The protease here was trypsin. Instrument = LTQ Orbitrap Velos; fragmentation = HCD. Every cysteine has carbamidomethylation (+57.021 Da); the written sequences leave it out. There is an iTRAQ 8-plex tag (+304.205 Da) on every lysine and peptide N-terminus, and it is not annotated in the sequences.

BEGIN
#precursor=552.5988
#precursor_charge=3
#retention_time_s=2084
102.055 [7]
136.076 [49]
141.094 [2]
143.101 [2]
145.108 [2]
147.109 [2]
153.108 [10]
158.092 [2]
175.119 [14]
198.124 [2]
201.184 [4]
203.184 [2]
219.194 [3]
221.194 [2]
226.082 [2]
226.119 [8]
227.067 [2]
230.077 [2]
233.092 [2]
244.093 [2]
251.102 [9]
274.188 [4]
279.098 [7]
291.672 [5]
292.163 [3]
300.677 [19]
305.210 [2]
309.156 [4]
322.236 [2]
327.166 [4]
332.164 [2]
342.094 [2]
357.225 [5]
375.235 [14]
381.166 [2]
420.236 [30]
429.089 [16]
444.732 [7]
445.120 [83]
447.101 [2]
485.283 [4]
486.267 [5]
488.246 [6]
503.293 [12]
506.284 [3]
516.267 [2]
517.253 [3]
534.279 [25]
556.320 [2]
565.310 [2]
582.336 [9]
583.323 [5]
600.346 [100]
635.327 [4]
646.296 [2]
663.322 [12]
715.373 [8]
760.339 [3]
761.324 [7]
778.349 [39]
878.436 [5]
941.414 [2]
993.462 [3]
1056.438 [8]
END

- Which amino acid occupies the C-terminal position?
  R, that is, arginine.

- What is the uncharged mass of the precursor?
  1654.775 Da, found by subtracting 1.00728 from the m/z and multiplying the difference by 3.

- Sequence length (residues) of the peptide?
  Its length is 11 residues.

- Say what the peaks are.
  175.12 y1 +R, 274.19 y2 +V, 375.24 y3 +T, 503.29 y4 +Q, 600.35 y5 +P, 300.68 y5++, 715.37 y6 +D, 878.44 y7 +Y, 993.46 y8 +D, 420.24 b1 +D, 534.28 b2 +N, 663.32 b3 +E, 778.35 b4 +D, 941.41 b5 +Y, 1056.44 b6 +D, 158.09 y1-NH3, 357.23 y3-H2O, 485.28 y4-H2O, 486.27 y4-NH3, 582.34 y5-H2O, 583.32 y5-NH3, 291.67 y5-H2O++, 292.16 y5-NH3++, 516.27 b2-H2O, 517.25 b2-NH3, 646.30 b3-NH3, 760.34 b4-H2O, 761.32 b4-NH3, 506.28 a2, 635.33 a3, 198.12 internal PQ-CO, 226.08 internal NE-H2O, 226.12 internal PQ, 244.09 internal NE, 251.10 internal DY-CO, 279.10 internal DY, 309.16 internal PQT-H2O, 327.17 internal PQT, 102.06 immonium E, 136.08 immonium Y, 305.21 cleaved tag

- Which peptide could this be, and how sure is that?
  * DNEDYDPQTVR, probability 99%

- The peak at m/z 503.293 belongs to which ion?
  The identity of the m/z 503.293 peak is y4: the last 4 residues (QTVR), charge 1+.

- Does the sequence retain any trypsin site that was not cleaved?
  Missed cleavages: none.

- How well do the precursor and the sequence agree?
  The m/z calculates to 552.5987, so the error is +0.3 ppm.